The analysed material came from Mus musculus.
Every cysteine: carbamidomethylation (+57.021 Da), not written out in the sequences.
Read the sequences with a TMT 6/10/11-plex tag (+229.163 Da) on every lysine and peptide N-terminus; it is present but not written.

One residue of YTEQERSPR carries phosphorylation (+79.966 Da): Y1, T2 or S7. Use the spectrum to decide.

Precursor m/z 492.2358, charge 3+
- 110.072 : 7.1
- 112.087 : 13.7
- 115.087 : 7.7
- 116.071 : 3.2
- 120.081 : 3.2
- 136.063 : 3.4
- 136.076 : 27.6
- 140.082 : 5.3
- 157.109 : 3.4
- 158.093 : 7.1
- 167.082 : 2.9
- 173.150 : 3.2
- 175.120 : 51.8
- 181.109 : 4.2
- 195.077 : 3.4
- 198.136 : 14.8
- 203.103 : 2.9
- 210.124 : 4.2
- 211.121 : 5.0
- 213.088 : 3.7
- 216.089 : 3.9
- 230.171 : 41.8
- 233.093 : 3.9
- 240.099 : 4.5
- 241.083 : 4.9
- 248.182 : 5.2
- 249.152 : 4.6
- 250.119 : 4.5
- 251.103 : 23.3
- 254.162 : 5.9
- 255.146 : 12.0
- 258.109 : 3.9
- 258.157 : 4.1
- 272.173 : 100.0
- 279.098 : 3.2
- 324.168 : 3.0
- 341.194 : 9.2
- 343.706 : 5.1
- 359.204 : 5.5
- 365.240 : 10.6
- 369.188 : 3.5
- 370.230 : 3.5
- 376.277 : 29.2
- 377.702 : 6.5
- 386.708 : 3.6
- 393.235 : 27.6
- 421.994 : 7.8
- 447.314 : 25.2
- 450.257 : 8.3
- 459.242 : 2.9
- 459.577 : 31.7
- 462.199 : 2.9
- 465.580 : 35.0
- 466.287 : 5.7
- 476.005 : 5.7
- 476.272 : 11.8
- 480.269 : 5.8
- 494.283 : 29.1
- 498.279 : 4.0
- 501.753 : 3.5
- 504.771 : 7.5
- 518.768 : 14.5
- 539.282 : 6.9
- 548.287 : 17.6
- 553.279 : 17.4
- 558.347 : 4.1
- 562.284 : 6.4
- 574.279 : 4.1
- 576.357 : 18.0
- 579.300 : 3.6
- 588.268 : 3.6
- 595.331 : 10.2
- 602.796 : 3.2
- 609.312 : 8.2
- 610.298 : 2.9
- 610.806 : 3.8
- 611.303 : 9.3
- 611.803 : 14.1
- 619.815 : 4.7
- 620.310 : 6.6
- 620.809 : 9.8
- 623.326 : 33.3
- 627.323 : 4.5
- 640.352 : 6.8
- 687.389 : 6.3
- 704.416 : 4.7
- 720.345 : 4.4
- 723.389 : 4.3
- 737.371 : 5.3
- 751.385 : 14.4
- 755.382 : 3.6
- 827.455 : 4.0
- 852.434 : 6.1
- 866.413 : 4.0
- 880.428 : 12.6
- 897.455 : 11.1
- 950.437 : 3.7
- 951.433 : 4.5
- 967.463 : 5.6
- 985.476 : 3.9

What is seen for b2+ at 494.283, b6++ at 518.768 and b3+ at 623.326 fits S7 and does not fit T2. What is seen for b1+ at 393.235, b2+ at 494.283 and b3+ at 623.326 fits S7 and does not fit Y1. The modification lies on S7, hence YTEQERS[Phospho]PR.

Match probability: 99%
Fragment assignments:
immonium R-NH3	112.087
immonium Y	136.076
y1-H2O+	157.109
y1-NH3+	158.093
y1+	175.120
intact tag	230.171
int EQ-H2O	240.099
y4-H3PO4++	249.152
y2-H2O+	254.162
y2-NH3+	255.146
int EQ	258.109
y2+	272.173
y3-H3PO4+	341.194
a1+	365.240
y6-H3PO4++	377.702
b1+	393.235
precursor-H3PO4+++	459.577
a2+	466.287
b2-H2O+	476.272
b2+	494.283
b6++	518.768
b7-H3PO4++	553.279
a3+	595.331
b3+	623.326
a4+	723.389
b4+	751.385
a5+	852.434
b5+	880.428